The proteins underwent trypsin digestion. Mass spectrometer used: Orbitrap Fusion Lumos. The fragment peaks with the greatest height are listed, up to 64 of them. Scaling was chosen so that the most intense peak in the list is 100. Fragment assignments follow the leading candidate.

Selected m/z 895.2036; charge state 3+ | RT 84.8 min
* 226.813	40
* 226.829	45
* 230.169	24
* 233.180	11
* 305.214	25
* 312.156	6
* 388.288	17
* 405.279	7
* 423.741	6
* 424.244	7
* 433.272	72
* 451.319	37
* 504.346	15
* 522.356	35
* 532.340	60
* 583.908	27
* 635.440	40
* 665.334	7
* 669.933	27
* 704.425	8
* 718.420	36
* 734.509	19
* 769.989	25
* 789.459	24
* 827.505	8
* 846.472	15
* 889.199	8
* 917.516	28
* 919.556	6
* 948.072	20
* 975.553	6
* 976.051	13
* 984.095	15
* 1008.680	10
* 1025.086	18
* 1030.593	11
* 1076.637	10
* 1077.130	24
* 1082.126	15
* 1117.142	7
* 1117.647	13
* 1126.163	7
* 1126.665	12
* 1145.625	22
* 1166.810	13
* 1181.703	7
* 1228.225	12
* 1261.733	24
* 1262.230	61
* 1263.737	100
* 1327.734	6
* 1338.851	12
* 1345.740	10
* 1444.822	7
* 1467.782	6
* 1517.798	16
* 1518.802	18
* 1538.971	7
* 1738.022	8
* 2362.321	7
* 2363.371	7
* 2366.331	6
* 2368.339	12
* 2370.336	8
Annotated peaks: y1 +K[TMTpro] at 451.32, y2 +A at 522.36, y3 +L at 635.44, y4 +V at 734.51, y5 +K[TMTpro] at 1166.81, y5++ at 583.91, y7 +GD at 1338.85, y7++ at 669.93, y9 +TV at 1538.97, y9++ at 769.99, y10++ +D at 827.51, y12++ +AI at 919.56, y13++ +G at 948.07, y15++ +WA at 1076.64, y16++ +V at 1126.16, b1 +[TMTpro]-Q at 433.27, b2 +V at 532.34, b3 +W at 718.42, b4 +A at 789.46, b5 +G at 846.47, b6 +A at 917.52, b7 +I at 1030.59, b8 +D at 1145.63, b10 +TV at 1345.74, b12 +GD at 1517.80, b13++ +K[TMTpro] at 975.55, b14++ +V at 1025.09, b16++ +LA at 1117.14, y16-NH3++ at 1117.65, b10-H2O at 1327.73, a1 at 405.28, a2 at 504.35, p-H2O+++ at 889.20, int(VGDK[TMTpro]) at 704.43, tag ion at 305.21, b13++ M+1 at 976.05, y15++ M+1 at 1077.13, y16++ M+1 at 1126.67, b12 M+1 at 1518.80
Potential peptides:
- [TMTpro]-QVWAGAIDTVGDK[TMTpro]VLAK[TMTpro] (99%)
Mods: a TMTpro tag on the N-terminus, a TMTpro tag on K13 and a TMTpro tag on K17 | Molecular formula: C104[13C]21H206N24[15N]6O33 | Precursor error: -0.0 ppm | Bond coverage: 14 of 16 | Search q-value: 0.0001 | Stretches of unproven order: T9-V10, G11-D12